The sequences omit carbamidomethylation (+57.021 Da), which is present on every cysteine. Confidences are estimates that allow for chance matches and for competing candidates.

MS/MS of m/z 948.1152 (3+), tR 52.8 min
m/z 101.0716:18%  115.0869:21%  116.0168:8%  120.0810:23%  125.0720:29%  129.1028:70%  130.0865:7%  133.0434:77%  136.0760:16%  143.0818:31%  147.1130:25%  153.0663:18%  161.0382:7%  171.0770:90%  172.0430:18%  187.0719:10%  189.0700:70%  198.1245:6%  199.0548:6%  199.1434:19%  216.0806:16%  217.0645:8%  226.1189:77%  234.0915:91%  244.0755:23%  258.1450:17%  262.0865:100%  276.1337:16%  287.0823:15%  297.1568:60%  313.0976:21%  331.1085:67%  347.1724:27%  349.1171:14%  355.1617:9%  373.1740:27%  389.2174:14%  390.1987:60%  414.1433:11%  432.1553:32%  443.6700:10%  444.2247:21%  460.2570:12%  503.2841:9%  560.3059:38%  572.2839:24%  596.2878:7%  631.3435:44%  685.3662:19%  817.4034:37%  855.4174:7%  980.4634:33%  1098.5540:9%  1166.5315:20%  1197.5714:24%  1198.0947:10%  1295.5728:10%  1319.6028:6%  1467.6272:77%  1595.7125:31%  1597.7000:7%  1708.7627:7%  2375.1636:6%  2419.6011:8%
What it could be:
1. CTSTPQAFQLLKGDEGEYGEAGINEK - 99%
Chemical formula: C121H188N32O45S
Theoretical neutral mass: 2841.3127 Da
Error: +3.9 ppm
Matched intensity: 72%
Bonds covered: 13 of 25
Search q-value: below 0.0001
Observed mass: 2841.324 Da
Stretches of unproven order: C1-T2, T4-L11, G13-D14, G16-E17, G19-E20, N24-E25
Peak assignments:
262.0865: b2
234.0915: a2
133.0434: a1
226.1189: internal PQ
1467.6272: y14
129.1028: y1-H2O
331.1085: b3-H2O
297.1568: internal PQA
390.1987: y3
631.3435: y6
560.3059: y5
817.4034: y8
980.4634: y9
432.1553: b4-H2O
1595.7125: y15
373.1740: y3-NH3
347.1724: internal QAF
147.1130: y1
572.2839: internal PQAFQ
244.0755: b2-H2O
120.0810: F immonium
444.2247: internal PQAF
1166.5315: y11
685.3662: internal PQAFQL
101.0716: Q immonium
258.1450: y2-H2O
136.0760: Y immonium
276.1337: internal FQ
349.1171: b3
389.2174: internal FQL
460.2570: internal AFQL
1295.5728: y12
187.0719: internal EG
503.2841: y4
130.0865: y1-NH3
2375.1636: y22-H2O
198.1245: internal PQ-CO

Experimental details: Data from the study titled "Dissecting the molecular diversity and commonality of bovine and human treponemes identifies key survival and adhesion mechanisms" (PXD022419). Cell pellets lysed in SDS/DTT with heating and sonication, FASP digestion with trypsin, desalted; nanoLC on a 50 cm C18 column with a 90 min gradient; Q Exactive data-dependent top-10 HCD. Proteins were cut into peptides with trypsin. The measurements were made on Q Exactive.